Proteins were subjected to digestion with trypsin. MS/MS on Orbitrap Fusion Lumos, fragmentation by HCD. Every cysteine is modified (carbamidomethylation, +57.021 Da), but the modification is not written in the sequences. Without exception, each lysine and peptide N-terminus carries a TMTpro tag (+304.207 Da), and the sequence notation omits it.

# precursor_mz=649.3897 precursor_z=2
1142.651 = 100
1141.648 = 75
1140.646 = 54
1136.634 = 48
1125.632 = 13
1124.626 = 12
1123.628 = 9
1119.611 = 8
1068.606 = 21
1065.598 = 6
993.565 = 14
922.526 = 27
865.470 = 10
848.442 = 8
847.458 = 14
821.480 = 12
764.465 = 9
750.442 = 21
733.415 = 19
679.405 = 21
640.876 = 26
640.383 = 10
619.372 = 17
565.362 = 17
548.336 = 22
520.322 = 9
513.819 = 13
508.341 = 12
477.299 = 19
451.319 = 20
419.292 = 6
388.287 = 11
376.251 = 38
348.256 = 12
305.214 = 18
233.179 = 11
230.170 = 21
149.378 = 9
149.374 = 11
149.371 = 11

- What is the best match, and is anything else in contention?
  ATAANNK - 99%

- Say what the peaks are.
  305.214 tag ion; 348.256 a1; 376.251 b1; 451.319 y1; 477.299 b2; 548.336 b3; 565.362 y2; 619.372 b4; 640.383 prec-H2O++; 640.876 prec-NH3++; 679.405 y3; 733.415 b5; 750.442 y4; 821.480 y5; 847.458 b6; 922.526 y6